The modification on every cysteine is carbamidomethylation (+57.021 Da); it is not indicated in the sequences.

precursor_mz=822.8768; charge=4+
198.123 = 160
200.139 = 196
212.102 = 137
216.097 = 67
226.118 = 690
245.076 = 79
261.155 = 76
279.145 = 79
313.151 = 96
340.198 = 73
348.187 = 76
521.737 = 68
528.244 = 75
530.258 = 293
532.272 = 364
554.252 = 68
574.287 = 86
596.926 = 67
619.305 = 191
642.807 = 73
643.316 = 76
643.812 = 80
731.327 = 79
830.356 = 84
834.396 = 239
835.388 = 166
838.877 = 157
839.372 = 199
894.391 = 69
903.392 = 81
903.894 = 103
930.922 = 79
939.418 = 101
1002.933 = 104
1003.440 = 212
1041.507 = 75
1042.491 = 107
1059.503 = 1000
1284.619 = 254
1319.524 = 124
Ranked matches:
1. GTAKPSSSSKDGGGENTDEAQPQPQSQSPSSNK (highly likely)
Elemental formula: C130H210N42O58; Backbone bonds with an ion: 9 of 32; From protein: Serine/threonine-protein phosphatase 2A 56 kDa regulatory subunit (Ppp2r5d, Q7TNL5); Position in protein: 18-50; Residues the ladder does not order: G1-D18, A20-Q21, P22-Q23, P24-Q25, S26-Q27, P29-S30, N32-K33
Assignments: [(1059.503, "y10"), (226.118, "int QP"), (532.272, "y5"), (530.258, "y10 2+"), (1284.619, "y12"), (834.396, "y8"), (1003.440, "b21 2+ M+1"), (839.372, "b18 2+ M+1"), (200.139, "int AK"), (619.305, "y6"), (198.123, "int QP-CO"), (838.877, "b18 2+"), (212.102, "b3-H2O"), (1042.491, "y10-NH3"), (1002.933, "b21 2+"), (903.894, "b19 2+ M+1"), (313.151, "int PQS"), (574.287, "int PSSSSK"), (830.356, "b18-NH3 2+"), (903.392, "b19 2+"), (245.076, "int DE"), (261.155, "y2"), (348.187, "y3"), (1041.507, "y10-H2O"), (528.244, "int PQSQS"), (340.198, "b4-H2O"), (642.807, "y12 2+"), (894.391, "b19-H2O 2+"), (521.737, "y10-NH3 2+"), (216.097, "int NT")]

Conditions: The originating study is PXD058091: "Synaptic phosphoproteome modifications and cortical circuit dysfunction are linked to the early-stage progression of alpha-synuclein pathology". The sample material stems from Mus musculus. Sample conditions: strain: C57; material: sensorimotor cortex homogenate; treatment: alpha-synuclein preformed fibrils; time: 3 months post-injection; extract: phosphopeptide enrichment (PolyMAC). The protease here was trypsin. How were the spectra acquired? On Orbitrap Fusion Lumos, using HCD.